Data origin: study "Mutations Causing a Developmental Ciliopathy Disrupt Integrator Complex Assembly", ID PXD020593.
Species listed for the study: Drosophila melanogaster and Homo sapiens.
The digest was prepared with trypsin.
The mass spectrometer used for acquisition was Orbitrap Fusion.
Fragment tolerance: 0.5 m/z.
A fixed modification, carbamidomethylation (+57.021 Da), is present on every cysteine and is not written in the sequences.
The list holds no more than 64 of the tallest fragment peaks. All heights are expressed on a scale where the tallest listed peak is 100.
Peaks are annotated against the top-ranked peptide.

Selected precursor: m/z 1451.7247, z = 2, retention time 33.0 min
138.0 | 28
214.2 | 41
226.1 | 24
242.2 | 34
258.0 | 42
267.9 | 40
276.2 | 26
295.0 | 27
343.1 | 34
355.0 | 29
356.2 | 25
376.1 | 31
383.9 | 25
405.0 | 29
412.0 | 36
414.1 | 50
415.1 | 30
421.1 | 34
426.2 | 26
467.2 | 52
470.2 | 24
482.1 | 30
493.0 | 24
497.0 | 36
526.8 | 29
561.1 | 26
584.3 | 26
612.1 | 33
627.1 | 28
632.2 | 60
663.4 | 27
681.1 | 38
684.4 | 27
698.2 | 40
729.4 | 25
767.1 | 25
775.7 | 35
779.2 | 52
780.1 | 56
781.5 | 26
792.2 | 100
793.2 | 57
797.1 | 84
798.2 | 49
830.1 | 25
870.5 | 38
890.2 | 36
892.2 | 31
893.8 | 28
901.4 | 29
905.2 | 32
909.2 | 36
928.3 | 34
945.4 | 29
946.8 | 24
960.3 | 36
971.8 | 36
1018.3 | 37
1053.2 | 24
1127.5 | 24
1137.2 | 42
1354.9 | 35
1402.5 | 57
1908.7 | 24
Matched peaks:
ion	m/z
y3 +EEK	405.0
y5 +NL	632.2
y6 +C	792.2
y7 +I	905.2
y8 +I	1018.3
y12	1402.5
y13^2+ +M(+15.99)	775.7
y18^2+	1053.2
b4	414.1
b6 +IG	584.3
b7 +N	698.2
b9 +VM	928.3
y14-18^2+	830.1
b3-18	267.9
b8-18	779.2
a3	258.0
y6 isotope	793.2
Proposed sequence: ATLQIGNVMPLSQM(+15.99)PEGTIICNLEEK
Est. probability: 0.95
Lower-ranked matches: ATLQIGNVM(+15.99)PLSQMPEGTIICNLEEK (confidence 0.05)
Elemental formula: C123H208N32O42S3; Calculated mass: 2901.4286 Da; Precursor mass error: +2.2 ppm; Order not shown by the fragments: A1-Q4, I5-G6, P10-Q13, P15-T18, N22-L23, E24-K26